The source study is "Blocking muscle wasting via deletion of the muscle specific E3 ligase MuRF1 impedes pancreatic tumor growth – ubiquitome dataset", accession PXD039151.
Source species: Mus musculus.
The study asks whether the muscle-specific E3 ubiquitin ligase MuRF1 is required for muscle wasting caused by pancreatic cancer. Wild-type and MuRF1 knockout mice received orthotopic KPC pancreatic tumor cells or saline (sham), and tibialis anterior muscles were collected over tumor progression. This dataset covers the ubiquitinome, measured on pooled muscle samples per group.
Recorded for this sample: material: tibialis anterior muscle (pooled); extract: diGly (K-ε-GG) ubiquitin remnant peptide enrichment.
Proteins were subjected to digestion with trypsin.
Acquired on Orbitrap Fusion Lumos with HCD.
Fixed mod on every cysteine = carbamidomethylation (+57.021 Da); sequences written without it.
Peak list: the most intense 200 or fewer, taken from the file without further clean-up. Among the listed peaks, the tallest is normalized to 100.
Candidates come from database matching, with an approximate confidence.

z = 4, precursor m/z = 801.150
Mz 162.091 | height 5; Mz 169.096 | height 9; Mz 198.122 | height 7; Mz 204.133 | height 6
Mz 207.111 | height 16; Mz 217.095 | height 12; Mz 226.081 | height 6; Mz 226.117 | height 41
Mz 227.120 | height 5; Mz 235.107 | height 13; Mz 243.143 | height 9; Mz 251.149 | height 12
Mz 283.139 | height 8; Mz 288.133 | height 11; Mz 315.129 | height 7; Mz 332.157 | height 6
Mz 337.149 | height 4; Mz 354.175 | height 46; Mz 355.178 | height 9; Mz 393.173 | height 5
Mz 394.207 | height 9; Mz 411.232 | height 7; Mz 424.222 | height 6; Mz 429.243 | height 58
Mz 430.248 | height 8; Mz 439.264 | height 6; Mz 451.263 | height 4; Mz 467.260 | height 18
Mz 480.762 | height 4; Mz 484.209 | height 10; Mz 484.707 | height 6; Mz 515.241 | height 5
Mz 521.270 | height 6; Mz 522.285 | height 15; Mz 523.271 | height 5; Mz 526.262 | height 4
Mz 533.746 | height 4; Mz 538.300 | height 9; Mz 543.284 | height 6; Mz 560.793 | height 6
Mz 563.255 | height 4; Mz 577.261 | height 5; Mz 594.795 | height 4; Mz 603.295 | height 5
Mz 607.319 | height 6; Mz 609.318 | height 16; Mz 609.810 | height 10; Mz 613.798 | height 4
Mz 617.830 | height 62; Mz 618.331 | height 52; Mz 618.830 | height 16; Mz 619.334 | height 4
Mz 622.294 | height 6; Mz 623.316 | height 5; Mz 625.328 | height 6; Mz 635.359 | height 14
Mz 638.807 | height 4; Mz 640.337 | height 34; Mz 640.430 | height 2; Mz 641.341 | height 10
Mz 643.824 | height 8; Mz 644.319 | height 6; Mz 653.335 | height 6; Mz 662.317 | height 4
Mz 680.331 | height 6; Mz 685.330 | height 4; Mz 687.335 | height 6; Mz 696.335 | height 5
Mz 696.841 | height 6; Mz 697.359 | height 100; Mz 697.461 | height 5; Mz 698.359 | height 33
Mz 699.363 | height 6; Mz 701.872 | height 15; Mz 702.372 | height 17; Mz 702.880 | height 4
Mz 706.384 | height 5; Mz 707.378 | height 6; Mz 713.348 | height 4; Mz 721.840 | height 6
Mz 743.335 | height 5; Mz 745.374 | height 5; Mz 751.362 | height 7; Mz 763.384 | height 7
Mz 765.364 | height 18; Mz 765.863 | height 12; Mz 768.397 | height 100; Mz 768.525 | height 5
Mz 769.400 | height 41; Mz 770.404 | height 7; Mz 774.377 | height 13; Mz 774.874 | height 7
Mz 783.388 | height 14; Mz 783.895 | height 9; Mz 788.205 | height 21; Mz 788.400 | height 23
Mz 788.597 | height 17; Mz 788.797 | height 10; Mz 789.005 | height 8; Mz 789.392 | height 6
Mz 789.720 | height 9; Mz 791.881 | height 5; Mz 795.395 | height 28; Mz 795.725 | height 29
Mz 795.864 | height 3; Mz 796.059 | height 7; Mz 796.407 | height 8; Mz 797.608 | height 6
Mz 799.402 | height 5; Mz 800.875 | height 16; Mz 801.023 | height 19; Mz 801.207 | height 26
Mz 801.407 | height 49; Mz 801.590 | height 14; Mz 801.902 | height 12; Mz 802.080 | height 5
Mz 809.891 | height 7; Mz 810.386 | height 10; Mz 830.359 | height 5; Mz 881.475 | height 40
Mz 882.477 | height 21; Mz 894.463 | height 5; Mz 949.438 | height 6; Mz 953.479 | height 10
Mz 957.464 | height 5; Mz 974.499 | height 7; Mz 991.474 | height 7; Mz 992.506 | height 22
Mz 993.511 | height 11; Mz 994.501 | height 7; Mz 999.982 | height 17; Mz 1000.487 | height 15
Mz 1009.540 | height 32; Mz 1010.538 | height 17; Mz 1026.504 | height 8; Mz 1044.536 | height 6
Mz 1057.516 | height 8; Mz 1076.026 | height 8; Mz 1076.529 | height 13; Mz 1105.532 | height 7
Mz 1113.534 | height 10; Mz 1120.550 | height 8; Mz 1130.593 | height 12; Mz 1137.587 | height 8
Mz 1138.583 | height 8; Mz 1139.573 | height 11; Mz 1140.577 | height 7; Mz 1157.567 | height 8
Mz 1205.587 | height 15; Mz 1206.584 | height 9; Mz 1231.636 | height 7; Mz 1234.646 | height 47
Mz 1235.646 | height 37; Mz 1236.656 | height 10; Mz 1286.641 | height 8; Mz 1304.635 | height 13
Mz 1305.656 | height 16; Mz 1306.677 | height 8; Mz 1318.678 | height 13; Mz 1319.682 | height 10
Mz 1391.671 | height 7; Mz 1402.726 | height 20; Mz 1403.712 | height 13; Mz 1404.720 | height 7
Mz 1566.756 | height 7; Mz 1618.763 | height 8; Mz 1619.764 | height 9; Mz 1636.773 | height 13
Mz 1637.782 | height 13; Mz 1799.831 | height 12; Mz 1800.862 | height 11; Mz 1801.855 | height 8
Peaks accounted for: 169.096 internal PA; 198.122 internal PQ-CO; 207.111 a2+; 217.095 b2-H2O+; 226.117 internal PQ; 227.120 internal PQ M+1; 235.107 b2+; 251.149 internal HI; 283.139 internal PGQ; 288.133 b3-H2O+; 332.157 internal AYP; 354.175 internal PQQ; 355.178 internal PQQ M+1; 393.173 b4+; 394.207 internal PAPQ; 411.232 y4-H2O+; 429.243 y4+; 430.248 y4+ M+1; 451.263 internal HITV; 467.260 internal PQQL; 526.262 y5-NH3+; 543.284 y5+; 560.793 y11-NH3++; 603.295 b12++; 609.318 y12-NH3++; 617.830 y12++; 618.331 y12++ M+1; 618.830 y12++ M+2; 619.334 y12++ M+3; 623.316 y6-NH3+; 640.337 y6+; 641.341 y6+ M+1; 643.824 b13-H2O++; 653.335 y13++; 662.317 b7-H2O+; 680.331 b7+; 687.335 b14-H2O++; 696.335 b14++; 696.841 b14++ M+1; 697.359 y7+; 698.359 y7+ M+1; 699.363 y7+ M+2; 701.872 y14++; 702.372 y14++ M+1; 702.880 y14++ M+2; 751.362 y8-NH3+; 768.397 y8+; 769.400 y8+ M+1; 770.404 y8+ M+2; 774.377 b16-H2O++; 774.874 b16-H2O++ M+1; 809.891 b17-H2O++; 810.386 b17-H2O++ M+1; 881.475 y9+; 882.477 y9+ M+1; 992.506 y10-NH3+; 993.511 y10-NH3+ M+1; 1009.540 y10+; 1010.538 y10+ M+1; 1120.550 y11-NH3+; 1137.587 y11+; 1138.583 y11+ M+1; 1205.587 b12+; 1206.584 b12+ M+1; 1234.646 y12+; 1235.646 y12+ M+1; 1236.656 y12+ M+2; 1286.641 b13-H2O+; 1304.635 b13+; 1391.671 b14+; 1402.726 y14+; 1618.763 b17-H2O+; 1619.764 b17-H2O+ M+1; 1636.773 b17+; 1637.782 b17+ M+1; 1799.831 b18+
Assignment: FSASSTVSSHITVSSSAYPAPQQLAGPNPGQK, probability 0.99
Share of listed intensity explained: 59%; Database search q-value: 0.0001; Observed mass: 3200.571 Da